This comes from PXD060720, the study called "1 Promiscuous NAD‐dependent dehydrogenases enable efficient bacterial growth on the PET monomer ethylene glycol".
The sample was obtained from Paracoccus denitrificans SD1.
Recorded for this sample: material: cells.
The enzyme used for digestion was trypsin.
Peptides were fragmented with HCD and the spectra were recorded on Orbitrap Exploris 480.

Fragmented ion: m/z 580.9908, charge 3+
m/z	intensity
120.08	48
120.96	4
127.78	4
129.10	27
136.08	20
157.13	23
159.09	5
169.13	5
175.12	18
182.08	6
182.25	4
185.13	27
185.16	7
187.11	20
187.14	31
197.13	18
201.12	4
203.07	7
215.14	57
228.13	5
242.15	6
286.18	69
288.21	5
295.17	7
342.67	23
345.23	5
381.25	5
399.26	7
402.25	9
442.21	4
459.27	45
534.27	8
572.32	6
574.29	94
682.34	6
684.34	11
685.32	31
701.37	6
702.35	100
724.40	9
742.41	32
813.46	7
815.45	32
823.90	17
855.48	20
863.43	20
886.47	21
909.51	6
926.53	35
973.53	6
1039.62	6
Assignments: y1 +R = 175.12 | y2 +L = 288.21 | y3 +G = 345.23 | y4 +G = 402.25 | y5 +G = 459.27 | y6 +N(deam) = 574.29 | y7 +Q = 702.35 | y8 +I = 815.45 | y9 +A = 886.47 | b7 = 742.41 | b8 +I = 855.48 | b9 +A = 926.53 | b10 +I = 1039.62 | y7-NH3 = 685.32 | b7-H2O = 724.40 | b9-NH3 = 909.51 | internal IA-CO = 157.13 | internal IA = 185.13 | internal IT-CO = 187.14 | internal IT-H2O = 197.13 | internal IT = 215.14 | internal GGL = 228.13 | internal IQ = 242.15 | internal TIA = 286.18 | internal ITIA = 399.26
Likeliest peptide: VKDQGITIAIQN(deam)GGGLR (99%)
Precursor mass error: -1.4 ppm | Bond coverage: 10 of 16 | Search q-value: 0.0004 | Source protein: 5'-Nucleotidase domain protein (Pden_2882, A1B622) | Position in protein: 368-384 | Taxon: Paracoccus denitrificans | Measured neutral mass: 1739.951 Da | Order taken from the database: V1-T7